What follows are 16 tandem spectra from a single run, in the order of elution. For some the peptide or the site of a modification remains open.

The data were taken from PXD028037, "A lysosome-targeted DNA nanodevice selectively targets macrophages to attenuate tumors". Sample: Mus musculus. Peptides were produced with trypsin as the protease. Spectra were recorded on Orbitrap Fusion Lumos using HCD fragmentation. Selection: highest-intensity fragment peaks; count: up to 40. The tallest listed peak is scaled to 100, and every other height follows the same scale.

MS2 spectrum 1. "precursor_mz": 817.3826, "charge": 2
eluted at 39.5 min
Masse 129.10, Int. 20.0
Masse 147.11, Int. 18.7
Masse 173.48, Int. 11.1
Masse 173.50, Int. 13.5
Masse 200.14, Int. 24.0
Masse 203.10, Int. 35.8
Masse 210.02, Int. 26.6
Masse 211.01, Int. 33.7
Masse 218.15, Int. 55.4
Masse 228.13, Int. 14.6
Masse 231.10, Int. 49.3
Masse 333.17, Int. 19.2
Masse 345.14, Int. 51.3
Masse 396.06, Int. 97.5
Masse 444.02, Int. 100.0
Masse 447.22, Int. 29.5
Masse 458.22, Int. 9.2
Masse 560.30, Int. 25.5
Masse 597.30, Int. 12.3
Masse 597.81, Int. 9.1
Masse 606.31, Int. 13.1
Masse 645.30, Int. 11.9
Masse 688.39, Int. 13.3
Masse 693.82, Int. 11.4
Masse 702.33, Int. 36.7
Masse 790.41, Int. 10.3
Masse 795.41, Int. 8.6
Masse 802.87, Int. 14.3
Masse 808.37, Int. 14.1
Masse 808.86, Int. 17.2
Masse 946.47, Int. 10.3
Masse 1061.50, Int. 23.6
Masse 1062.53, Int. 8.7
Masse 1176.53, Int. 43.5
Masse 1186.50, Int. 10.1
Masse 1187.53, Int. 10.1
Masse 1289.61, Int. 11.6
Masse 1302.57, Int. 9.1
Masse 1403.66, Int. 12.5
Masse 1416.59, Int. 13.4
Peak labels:
* 218.15 = y2
* 345.14 = b3
* 231.10 = b2
* 1176.53 = y10
* 702.33 = y12²⁺
* 203.10 = a2
* 447.22 = y4
* 560.30 = y5
* 200.14 = y2-H2O
* 1061.50 = y9
* 129.10 = y1-H2O
* 333.17 = y3
* 147.11 = y1
* 808.86 = precursor-NH3²⁺
* 228.13 = int(NL)
* 808.37 = precursor-H2O²⁺
* 1416.59 = b12
* 688.39 = y6
* 1403.66 = y12
* 645.30 = y11²⁺
* 1289.61 = y11
* 693.82 = y12-NH3²⁺
* 946.47 = y8
* 1187.53 = b10
* 458.22 = b4
Leading candidate: TENLDDEEKLNN[Deamidated]AK (99%)
Share of listed intensity explained: 61%

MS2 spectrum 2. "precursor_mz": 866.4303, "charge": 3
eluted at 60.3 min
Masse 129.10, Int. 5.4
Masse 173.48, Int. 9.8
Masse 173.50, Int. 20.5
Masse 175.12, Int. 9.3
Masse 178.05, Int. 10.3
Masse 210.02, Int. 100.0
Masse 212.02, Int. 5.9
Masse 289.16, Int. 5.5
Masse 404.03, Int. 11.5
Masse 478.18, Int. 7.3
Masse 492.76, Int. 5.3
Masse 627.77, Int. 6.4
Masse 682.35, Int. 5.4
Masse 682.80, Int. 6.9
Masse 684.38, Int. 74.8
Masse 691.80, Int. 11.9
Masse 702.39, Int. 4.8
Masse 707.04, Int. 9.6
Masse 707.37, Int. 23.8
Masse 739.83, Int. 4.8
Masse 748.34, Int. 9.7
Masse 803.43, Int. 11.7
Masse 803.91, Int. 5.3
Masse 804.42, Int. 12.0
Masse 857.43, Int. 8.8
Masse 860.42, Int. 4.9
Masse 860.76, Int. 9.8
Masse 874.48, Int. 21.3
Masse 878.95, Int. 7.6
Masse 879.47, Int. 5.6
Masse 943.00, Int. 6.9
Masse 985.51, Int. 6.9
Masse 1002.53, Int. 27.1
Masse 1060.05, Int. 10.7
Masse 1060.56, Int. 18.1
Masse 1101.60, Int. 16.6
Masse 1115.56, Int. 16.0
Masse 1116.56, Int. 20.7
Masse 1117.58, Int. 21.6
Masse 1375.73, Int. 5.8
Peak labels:
* 684.38 = y6-H2O
* 1002.53 = y9
* 1117.58 = y20²⁺
* 874.48 = y8
* 1060.56 = y19²⁺ iso1
* 1101.60 = y10
* 691.80 = b13²⁺
* 803.43 = y7
* 1060.05 = y19²⁺
* 860.76 = precursor-NH3³⁺ iso1
* 748.34 = b14²⁺
* 175.12 = y1
* 478.18 = b5
* 682.80 = b13-H2O²⁺
* 943.00 = y17²⁺
* 985.51 = y9-NH3
* 627.77 = b12²⁺
* 492.76 = y9-H2O²⁺
* 860.42 = precursor-NH3³⁺
* 702.39 = y6
* 739.83 = b14-NH3²⁺
Leading candidate: TSSSDPHQSQQAQLVQATANKVDR selected as M+1 (90%)
Share of listed intensity explained: 51%

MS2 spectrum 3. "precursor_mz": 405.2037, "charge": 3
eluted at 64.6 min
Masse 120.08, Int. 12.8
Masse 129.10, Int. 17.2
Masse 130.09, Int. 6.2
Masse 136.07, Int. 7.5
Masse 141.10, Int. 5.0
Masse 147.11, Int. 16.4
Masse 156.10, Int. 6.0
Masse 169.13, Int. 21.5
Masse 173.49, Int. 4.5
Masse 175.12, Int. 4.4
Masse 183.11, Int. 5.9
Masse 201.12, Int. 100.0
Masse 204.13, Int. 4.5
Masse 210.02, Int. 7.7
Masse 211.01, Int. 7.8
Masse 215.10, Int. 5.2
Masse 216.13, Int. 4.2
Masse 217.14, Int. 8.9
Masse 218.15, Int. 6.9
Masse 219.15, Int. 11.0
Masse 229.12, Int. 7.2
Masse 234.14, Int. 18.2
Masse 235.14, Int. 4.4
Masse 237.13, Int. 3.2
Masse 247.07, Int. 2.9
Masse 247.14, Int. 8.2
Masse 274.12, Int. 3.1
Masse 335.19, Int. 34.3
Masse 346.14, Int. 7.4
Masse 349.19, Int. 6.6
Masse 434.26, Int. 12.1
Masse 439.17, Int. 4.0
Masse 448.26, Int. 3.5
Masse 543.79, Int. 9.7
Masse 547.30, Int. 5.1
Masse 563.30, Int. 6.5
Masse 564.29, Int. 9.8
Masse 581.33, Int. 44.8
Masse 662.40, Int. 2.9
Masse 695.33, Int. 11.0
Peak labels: nothing assigned
Leading candidate: unassigned

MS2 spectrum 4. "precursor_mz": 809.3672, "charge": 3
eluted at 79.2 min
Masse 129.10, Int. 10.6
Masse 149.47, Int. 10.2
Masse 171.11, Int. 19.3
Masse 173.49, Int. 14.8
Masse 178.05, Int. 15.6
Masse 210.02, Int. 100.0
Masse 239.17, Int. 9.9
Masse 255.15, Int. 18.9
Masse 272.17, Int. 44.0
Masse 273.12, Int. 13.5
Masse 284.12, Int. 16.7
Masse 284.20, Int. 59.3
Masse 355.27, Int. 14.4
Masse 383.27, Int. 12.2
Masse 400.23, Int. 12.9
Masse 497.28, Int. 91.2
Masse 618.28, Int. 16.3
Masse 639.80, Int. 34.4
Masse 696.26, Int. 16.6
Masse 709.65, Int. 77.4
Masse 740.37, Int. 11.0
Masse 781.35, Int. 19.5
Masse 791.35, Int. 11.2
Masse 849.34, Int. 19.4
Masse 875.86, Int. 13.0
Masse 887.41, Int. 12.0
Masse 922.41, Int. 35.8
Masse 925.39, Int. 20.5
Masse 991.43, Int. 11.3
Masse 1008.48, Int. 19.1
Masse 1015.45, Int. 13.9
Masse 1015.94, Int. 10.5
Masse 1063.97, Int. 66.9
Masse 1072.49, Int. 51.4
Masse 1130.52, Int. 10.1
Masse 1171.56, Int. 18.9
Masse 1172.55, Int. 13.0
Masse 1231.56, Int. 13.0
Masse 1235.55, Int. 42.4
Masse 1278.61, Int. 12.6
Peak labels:
* 709.65 = y18³⁺
* 1063.97 = y18²⁺
* 272.17 = a2
* 922.41 = y15²⁺
* 639.80 = y10²⁺
* 284.12 = int(PGE)
* 1015.45 = y17²⁺
* 1278.61 = y10
* 991.43 = y8-NH3
* 129.10 = y1-H2O
Leading candidate: WLPGEPSHEN[Deamidated]NRQEDC[Carbamidomethyl]VVMK (60%); none of these (40%)

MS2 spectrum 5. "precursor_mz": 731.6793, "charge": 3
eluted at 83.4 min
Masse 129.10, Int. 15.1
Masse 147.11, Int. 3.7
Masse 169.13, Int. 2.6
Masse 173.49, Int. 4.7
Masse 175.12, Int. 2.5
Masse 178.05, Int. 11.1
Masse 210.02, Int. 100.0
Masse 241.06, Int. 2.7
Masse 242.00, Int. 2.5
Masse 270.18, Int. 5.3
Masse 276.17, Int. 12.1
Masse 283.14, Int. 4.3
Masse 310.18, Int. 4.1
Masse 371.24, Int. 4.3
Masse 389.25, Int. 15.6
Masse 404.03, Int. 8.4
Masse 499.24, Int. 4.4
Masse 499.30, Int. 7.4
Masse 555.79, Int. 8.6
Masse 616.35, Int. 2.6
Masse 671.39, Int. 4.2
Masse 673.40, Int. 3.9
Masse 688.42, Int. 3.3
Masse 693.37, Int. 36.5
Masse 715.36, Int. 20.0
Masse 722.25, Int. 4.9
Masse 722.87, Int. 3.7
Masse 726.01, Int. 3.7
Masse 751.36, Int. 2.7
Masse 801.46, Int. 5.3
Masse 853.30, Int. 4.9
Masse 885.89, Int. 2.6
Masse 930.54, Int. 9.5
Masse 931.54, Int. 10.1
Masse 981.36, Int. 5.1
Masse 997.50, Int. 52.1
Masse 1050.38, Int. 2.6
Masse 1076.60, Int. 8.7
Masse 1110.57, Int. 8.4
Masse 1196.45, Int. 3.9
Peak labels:
* 129.10 = y1-H2O
* 499.30 = y8²⁺
* 801.46 = y6
* 981.36 = b8
* 722.25 = b6
* 853.30 = b7
* 310.18 = y2
* 673.40 = y5
* 1196.45 = b10
* 726.01 = precursor-NH3³⁺
* 147.11 = y1
* 241.06 = b2
* 1050.38 = b9-H2O
* 885.89 = b15²⁺
Leading candidate: C[Pyro-carbamidomethyl]PSQEHMQSQPVQHLIYK (40%); none of these (60%)

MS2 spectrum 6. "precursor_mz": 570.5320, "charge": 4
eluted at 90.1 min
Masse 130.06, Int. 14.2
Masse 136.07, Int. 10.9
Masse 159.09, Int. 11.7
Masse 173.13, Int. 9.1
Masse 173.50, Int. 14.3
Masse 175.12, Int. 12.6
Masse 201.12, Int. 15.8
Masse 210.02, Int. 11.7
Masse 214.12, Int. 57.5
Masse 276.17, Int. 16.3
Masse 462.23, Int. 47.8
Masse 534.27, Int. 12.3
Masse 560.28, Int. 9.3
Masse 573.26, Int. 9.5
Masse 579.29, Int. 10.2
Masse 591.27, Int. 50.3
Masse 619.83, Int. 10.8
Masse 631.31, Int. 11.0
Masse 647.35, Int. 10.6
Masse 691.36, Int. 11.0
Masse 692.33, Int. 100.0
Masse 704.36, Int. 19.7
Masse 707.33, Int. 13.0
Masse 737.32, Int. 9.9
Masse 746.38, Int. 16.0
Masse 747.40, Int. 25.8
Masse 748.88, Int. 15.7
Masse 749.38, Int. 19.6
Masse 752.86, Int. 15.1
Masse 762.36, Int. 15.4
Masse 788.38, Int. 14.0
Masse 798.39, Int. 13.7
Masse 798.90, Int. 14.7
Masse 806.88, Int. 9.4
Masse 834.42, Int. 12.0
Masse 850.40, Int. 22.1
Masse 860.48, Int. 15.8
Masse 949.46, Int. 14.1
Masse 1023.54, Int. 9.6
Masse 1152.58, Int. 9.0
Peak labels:
* 591.27 = y5
* 462.23 = y4
* 704.36 = y6
* 276.17 = y2
* 752.86 = b13²⁺
* 788.38 = b14²⁺
* 175.12 = y1
* 159.09 = immonium W
* 631.31 = b11²⁺
* 573.26 = y5-H2O
Leading candidate: ALHKPENQDIDWGALEGETR (90%)
Share of listed intensity explained: 28%

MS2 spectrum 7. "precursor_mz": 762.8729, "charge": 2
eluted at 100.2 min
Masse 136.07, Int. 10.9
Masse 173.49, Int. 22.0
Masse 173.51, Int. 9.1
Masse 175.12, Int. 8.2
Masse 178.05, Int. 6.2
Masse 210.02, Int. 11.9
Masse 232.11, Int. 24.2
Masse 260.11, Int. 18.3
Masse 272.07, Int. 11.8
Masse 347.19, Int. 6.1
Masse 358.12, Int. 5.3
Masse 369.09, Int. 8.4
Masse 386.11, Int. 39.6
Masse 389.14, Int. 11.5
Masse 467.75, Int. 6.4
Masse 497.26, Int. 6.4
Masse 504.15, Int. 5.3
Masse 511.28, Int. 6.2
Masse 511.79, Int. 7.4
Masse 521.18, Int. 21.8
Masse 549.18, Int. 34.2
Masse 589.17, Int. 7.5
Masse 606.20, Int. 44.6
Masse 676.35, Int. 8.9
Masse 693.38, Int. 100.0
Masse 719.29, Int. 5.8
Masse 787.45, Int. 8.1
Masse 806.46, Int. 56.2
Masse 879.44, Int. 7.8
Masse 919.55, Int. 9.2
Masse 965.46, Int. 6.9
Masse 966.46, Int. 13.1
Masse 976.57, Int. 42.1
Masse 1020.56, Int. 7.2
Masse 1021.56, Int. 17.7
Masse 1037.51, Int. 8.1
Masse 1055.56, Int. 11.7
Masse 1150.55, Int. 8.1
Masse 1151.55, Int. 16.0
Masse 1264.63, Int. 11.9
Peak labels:
* 693.38 = y6
* 806.46 = y7
* 606.20 = b5
* 976.57 = y9
* 386.11 = b3
* 549.18 = b4
* 521.18 = a4
* 272.07 = b2
* 389.14 = int(Q[Ammonia-loss]NY)
* 136.07 = immonium Y
* 919.55 = y8
* 676.35 = y6-NH3
* 369.09 = b3-NH3
* 175.12 = y1
* 589.17 = b5-NH3
* 497.26 = y4
* 347.19 = y6²⁺
* 719.29 = b6
* 358.12 = a3
Leading candidate: C[Carbamidomethyl]Q[Ammonia-loss]NYGILPVNHAR (45%); C[Carbamidomethyl]QN[Ammonia-loss]YGILPVNHAR (30%); none of these (25%)
Too few site-determining ions to place the modification firmly.

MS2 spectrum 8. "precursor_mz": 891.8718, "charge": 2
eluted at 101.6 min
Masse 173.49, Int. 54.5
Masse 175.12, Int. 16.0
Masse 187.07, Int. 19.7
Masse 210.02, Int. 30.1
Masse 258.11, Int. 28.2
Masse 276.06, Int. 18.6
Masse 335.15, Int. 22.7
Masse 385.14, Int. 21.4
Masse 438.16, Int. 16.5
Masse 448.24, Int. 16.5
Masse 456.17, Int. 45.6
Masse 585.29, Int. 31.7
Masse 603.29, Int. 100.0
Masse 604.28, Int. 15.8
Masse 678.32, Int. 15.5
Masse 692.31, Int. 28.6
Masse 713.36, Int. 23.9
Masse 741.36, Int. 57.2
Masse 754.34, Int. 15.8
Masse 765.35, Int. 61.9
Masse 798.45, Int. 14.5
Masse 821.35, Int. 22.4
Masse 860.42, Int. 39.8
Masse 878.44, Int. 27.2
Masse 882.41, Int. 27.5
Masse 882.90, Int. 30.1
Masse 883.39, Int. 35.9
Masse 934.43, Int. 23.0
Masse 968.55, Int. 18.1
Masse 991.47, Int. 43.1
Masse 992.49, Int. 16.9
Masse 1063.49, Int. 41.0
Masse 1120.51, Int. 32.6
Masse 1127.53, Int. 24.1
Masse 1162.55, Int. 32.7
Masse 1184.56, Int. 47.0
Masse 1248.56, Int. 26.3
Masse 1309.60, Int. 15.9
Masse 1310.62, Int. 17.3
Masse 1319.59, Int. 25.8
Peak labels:
* 991.47 = y7
* 860.42 = y6
* 1120.51 = y8
* 585.29 = y4
* 1248.56 = y9
* 1319.59 = y10
* 713.36 = y5
* 335.15 = y2
* 276.06 = b2
* 448.24 = y3
* 175.12 = y1
* 754.34 = y12²⁺
Leading candidate: N[Deamidated]C[Carbamidomethyl]STAQEMFQHIC[Carbamidomethyl]R (90%)
Share of listed intensity explained: 26%

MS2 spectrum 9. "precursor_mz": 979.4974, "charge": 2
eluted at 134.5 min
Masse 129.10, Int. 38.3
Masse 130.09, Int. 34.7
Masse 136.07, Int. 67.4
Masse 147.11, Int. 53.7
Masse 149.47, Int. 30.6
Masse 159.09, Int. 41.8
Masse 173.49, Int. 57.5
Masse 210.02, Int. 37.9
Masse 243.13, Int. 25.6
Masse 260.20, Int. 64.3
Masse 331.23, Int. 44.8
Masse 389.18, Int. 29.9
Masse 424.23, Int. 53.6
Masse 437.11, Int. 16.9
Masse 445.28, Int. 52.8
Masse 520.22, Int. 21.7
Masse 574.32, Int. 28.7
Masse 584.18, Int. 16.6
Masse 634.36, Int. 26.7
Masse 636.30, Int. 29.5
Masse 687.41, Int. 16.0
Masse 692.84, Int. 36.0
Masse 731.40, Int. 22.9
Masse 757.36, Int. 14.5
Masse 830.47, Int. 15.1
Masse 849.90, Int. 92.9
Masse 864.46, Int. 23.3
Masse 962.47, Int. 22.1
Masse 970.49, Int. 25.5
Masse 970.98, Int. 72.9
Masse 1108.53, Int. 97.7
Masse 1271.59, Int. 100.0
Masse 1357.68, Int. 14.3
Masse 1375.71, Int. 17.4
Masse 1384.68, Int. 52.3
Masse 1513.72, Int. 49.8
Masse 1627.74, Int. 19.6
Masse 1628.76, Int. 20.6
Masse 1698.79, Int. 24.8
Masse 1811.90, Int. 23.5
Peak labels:
* 1271.59 = b11
* 1108.53 = b10
* 849.90 = b15²⁺
* 970.98 = precursor-NH3²⁺
* 136.07 = immonium Y
* 260.20 = y2
* 147.11 = y1
* 424.23 = b4
* 445.28 = y4
* 1384.68 = b12
* 1513.72 = b13
* 331.23 = y3
* 129.10 = y1-H2O
* 692.84 = b12²⁺
* 130.09 = y1-NH3
* 636.30 = b11²⁺
* 574.32 = y5
* 634.36 = b6
* 243.13 = int(LE)
* 970.49 = precursor-H2O²⁺
* 1698.79 = b15
* 1811.90 = b16
* 864.46 = b8
* 962.47 = b9-NH3
* 1627.74 = b14
* 687.41 = y6
* 757.36 = b13²⁺
Leading candidate: LN[Ammonia-loss]GRPITEDEYLENALK (70%); none of these (30%)

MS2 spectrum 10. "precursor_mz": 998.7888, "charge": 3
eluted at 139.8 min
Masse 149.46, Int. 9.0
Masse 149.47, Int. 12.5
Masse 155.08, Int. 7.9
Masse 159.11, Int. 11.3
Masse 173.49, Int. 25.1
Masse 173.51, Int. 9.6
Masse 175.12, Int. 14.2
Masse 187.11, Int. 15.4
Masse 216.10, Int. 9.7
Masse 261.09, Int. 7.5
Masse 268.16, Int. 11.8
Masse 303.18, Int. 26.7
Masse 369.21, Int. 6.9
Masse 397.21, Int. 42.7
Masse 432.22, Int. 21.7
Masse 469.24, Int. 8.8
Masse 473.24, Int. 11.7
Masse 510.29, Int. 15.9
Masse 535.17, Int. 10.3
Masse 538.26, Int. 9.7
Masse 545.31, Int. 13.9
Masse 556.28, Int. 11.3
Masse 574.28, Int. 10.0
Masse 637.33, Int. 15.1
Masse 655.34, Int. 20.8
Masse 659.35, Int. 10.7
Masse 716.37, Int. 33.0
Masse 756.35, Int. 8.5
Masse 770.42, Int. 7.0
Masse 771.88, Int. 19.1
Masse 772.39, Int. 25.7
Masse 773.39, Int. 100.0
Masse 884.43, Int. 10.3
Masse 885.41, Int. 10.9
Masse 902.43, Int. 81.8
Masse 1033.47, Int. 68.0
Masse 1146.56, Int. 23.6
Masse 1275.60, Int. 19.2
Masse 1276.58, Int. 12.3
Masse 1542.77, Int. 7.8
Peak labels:
* 773.39 = y7
* 902.43 = y8
* 1033.47 = y9
* 397.21 = int(PGLE)
* 716.37 = y6
* 303.18 = y2
* 772.39 = y14²⁺ iso1
* 1146.56 = y10
* 432.22 = y3
* 655.34 = b7-H2O
* 1275.60 = y11
* 771.88 = y14²⁺
* 510.29 = int(PGLEL)
* 187.11 = b2
* 175.12 = y1
* 545.31 = y4
* 268.16 = int(PGL)
* 473.24 = b5
* 159.11 = a2
* 556.28 = b6-H2O
* 885.41 = y8-NH3
* 659.35 = y5
* 535.17 = int(ENC[Carbamidomethyl]M)
* 884.43 = y8-H2O
* 574.28 = b6
* 216.10 = int(SQ)
* 756.35 = y7-NH3
* 155.08 = int(PG)
* 1542.77 = y14
* 261.09 = int(ME)
Leading candidate: SVSQATVENC[Carbamidomethyl]MENPGLELMEGGNLEQR selected as M+2 (98%)
Share of listed intensity explained: 85%

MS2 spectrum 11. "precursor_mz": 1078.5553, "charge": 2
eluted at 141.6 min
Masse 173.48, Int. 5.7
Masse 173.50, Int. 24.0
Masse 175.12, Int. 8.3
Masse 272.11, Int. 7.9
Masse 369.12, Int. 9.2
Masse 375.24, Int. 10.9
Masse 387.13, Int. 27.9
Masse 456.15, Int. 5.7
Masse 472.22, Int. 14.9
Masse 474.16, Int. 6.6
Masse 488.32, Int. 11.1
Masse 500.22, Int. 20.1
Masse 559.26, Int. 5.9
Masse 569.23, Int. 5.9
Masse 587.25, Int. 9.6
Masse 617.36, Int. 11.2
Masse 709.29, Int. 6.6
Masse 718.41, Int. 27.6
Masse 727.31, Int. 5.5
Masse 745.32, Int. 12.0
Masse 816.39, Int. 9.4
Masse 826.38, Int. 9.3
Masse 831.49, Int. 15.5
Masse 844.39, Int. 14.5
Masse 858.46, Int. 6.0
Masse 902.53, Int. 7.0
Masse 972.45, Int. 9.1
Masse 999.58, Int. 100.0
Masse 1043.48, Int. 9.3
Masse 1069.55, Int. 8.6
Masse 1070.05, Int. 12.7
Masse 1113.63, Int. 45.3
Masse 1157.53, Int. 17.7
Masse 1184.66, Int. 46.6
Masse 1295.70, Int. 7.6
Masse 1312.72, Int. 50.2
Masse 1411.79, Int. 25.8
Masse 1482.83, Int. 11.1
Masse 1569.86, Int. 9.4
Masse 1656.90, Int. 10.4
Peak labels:
* 999.58 = y9
* 1312.72 = y12
* 1184.66 = y11
* 1113.63 = y10
* 387.13 = b3
* 718.41 = y6
* 1411.79 = y13
* 500.22 = b4
* 1157.53 = b11
* 831.49 = y7
* 472.22 = a4
* 844.39 = b8
* 1070.05 = precursor-NH3²⁺
* 745.32 = b7
* 617.36 = y5
* 488.32 = y4
* 1482.83 = y14
* 375.24 = y3
* 1656.90 = y16
* 587.25 = b5
* 1569.86 = y15
* 816.39 = a8
* 826.38 = b8-H2O
* 1043.48 = b10
* 369.12 = b3-H2O
* 972.45 = b9
* 1069.55 = precursor-H2O²⁺
* 175.12 = y1
* 272.11 = b2
* 1295.70 = y12-NH3
* 902.53 = y8
* 559.26 = a5
* 727.31 = b7-H2O
Leading candidate: C[Pyro-carbamidomethyl]KDISSAVQANPALTELSLR (75%); none of these (25%)

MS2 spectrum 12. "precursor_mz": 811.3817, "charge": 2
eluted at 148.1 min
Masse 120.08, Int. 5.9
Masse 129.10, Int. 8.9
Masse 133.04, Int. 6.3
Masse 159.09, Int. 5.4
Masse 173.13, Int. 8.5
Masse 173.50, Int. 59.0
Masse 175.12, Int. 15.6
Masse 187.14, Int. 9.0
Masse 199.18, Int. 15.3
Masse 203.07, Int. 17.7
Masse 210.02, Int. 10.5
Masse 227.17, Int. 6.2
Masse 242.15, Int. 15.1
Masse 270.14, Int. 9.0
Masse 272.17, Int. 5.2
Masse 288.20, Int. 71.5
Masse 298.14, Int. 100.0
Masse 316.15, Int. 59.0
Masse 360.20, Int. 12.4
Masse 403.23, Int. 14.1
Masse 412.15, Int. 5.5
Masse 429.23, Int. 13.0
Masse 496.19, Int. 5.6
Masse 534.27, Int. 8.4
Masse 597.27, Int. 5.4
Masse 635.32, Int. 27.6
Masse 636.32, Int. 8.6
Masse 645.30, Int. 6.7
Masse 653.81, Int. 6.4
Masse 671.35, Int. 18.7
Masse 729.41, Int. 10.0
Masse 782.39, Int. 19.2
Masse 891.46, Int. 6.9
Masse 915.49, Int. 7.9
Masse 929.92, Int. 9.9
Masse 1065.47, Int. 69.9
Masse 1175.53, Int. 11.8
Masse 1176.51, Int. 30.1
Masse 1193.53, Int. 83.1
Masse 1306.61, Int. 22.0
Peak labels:
* 298.14 = b3-H2O
* 1193.53 = y10
* 288.20 = y2
* 1065.47 = y9
* 316.15 = b3
* 1176.51 = y10-NH3
* 635.32 = y5
* 1306.61 = y11
* 782.39 = y6
* 203.07 = b2
* 175.12 = y1
* 199.18 = int(LL-CO)
* 242.15 = int(LQ)
* 403.23 = y3
* 429.23 = b4
* 1175.53 = y10-H2O
* 534.27 = y4
* 645.30 = y11-NH3²⁺
* 653.81 = y11²⁺
* 227.17 = int(LL)
* 120.08 = immonium F
* 412.15 = int(QD[Dehydrated]GE)
* 597.27 = y10²⁺
Leading candidate: DSLLQD[Dehydrated]GEFTMDLR (70%); DSLLQDGE[Dehydrated]FTMDLR (15%)
Too few site-determining ions to place the modification firmly.

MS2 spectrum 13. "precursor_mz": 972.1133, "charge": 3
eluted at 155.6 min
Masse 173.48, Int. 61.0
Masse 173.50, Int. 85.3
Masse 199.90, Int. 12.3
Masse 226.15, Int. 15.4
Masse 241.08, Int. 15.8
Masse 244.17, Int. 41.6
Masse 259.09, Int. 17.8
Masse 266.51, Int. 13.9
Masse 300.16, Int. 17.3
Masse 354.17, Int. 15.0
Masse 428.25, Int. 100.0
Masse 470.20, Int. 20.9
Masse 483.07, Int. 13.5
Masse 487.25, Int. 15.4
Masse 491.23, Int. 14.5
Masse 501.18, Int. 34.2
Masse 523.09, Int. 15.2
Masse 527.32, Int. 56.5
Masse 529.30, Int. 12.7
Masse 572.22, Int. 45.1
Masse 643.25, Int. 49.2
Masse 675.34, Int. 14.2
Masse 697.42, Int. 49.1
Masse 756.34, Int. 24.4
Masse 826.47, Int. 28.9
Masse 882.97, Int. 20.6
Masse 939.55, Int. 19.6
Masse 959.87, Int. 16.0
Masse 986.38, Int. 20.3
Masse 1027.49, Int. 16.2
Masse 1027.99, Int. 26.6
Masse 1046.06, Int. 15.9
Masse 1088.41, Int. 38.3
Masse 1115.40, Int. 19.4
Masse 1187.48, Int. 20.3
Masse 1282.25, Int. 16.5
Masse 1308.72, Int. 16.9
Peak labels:
* 428.25 = y4
* 527.32 = y5
* 697.42 = y7
* 244.17 = y2
* 826.47 = y8
* 1027.99 = y18²⁺ iso1
* 470.20 = int(EPGW)
* 939.55 = y9
* 300.16 = int(LEG)
* 1027.49 = y18²⁺
* 226.15 = y2-H2O
Leading candidate: ADQSISEEPGWEEEEEELEGIVPSPK selected as M+1 (90%)
Share of listed intensity explained: 38%

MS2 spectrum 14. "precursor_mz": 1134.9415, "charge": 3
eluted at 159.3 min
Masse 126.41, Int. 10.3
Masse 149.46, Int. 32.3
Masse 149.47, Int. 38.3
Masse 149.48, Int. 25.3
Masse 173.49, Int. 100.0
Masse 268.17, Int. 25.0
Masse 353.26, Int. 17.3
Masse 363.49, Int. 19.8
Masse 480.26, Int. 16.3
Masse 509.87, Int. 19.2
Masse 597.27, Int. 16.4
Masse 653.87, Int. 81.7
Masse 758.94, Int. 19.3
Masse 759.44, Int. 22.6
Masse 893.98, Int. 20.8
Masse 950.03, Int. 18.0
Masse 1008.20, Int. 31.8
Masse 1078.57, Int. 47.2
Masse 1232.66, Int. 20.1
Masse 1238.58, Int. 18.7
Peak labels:
* 653.87 = y12²⁺
* 268.17 = b3
* 1232.66 = y23²⁺
* 758.94 = y14²⁺
* 950.03 = y18²⁺
Leading candidate: GIPLPTGDTSPEPELLPGDPLPPPKEVIN[Deamidated]GNIK (35%); GIPLPTGDTSPEPELLPGDPLPPPKEVINGN[Deamidated]IK (5%); none of these (60%)
Too few site-determining ions to place the modification firmly.

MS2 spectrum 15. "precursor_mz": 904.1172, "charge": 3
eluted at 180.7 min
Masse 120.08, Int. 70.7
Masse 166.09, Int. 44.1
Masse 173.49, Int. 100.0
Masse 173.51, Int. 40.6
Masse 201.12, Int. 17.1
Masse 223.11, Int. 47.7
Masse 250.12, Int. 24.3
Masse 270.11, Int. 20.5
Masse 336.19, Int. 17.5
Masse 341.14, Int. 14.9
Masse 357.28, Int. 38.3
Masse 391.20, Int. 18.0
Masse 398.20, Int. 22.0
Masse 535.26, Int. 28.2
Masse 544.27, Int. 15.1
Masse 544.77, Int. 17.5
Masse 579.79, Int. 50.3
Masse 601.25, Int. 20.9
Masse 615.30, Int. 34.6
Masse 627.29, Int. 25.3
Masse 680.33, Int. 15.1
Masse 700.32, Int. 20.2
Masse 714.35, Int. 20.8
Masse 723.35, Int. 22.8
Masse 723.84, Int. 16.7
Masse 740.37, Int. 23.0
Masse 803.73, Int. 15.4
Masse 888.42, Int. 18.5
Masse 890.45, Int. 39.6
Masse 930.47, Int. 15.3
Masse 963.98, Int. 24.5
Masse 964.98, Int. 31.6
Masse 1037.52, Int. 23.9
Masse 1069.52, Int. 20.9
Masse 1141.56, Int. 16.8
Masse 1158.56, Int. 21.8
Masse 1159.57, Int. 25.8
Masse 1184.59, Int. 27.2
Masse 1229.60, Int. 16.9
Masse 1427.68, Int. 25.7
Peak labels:
* 120.08 = immonium F
* 223.11 = y2
* 166.09 = y1
* 1427.68 = b16-H2O
* 398.20 = b5
* 1158.56 = b13
* 1069.52 = b12-H2O
* 336.19 = y3
* 1229.60 = b14
Leading candidate: TGPAATTLSDTAAAESLVDSSEVTVIGF (60%); none of these (40%)

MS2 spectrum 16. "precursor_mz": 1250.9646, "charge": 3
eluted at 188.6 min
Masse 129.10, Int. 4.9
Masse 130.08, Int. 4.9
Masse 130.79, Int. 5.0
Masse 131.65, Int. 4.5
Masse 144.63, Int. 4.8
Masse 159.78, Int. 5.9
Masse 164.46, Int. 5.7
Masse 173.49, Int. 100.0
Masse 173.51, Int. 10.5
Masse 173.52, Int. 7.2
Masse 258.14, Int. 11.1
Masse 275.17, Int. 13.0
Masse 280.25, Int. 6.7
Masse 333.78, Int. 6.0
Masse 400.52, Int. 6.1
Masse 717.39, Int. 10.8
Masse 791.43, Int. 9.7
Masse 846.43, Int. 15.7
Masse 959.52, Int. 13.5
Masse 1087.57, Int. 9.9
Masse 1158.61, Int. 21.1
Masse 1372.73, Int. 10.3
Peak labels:
* 1158.61 = y11
* 846.43 = y8
* 959.52 = y9
* 275.17 = y2
* 258.14 = y2-NH3
* 717.39 = y7
* 1372.73 = y13
* 1087.57 = y10
* 791.43 = b7
* 129.10 = y1-H2O
* 130.08 = y1-NH3
Leading candidate: SLVQTYVGAISN[Deamidated]GSLPC[Carbamidomethyl]MESAVLTLAQIENSAAVQK (55%); none of these (45%)